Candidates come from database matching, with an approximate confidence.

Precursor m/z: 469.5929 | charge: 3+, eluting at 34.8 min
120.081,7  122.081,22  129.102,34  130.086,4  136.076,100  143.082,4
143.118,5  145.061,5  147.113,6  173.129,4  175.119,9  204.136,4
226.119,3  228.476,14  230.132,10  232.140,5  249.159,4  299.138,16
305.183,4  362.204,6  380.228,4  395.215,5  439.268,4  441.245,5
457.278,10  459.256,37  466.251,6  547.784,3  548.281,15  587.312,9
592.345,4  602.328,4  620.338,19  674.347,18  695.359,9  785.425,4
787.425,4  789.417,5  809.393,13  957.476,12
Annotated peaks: y1 at 147.113, y2 at 204.136, y3 at 305.183, y4 at 362.204, y5 at 459.256, y5++ at 230.132, y7 at 587.312, y8 at 674.347, y9 at 787.425, b5 at 457.278, b6 at 620.338, b13++ at 602.328, y1-H2O at 129.102, y1-NH3 at 130.086, y5-H2O at 441.245, b3-H2O++ at 120.081, b5-H2O at 439.268, b10-NH3++ at 466.251, a6 at 592.345, int GS at 145.061, int GAP at 226.119, Y immonium at 136.076
Matches:
1. KAGSLYLSGAPGTGK, probability 99%
PTMs: none
Molecular formula: C62H103N17O20
Error: +0.2 ppm
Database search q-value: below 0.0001
Source protein: Cell division control protein 6 homolog (CDC6, Q99741)
Location: 194-208
Organism: Homo sapiens
Residues the ladder does not order: K1-L5, G9-A10

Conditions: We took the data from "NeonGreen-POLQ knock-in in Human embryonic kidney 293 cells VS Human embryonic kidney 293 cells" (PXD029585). organism=Homo sapiens. Sample details: strain: HEK-293T; material: nuclear extract; extract: mNeonGreen-Trap immunoprecipitation. Enzyme used for proteolysis: trypsin. Peptides were fragmented with HCD and the spectra were recorded on Orbitrap Exploris 480.